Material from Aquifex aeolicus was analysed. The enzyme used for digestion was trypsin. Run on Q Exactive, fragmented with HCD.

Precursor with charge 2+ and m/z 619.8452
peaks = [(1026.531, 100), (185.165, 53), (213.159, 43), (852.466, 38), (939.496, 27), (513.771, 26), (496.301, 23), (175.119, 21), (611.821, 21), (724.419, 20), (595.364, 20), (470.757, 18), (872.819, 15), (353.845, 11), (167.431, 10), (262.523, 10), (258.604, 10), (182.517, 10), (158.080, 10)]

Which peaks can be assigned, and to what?
175.12: y(1)
496.30: y(4)
595.36: y(5)
724.42: y(6)
852.47: y(8)
939.50: y(9)
1026.53: y(10)
513.77: y(10) 2+
213.16: b(2)
185.17: a(2)

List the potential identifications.
VLSSGAEVHAIR
ID confidence: very high, 99%

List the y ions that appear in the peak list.
y1, y4, y5, y6, y8, y9 and y10.

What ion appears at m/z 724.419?
mz=724.419; ion=y(6); description=the last 6 residues (EVHAIR), charge 1+

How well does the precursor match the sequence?
Expected m/z 619.8462; deviation -1.6 ppm.

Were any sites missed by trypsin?
It has none.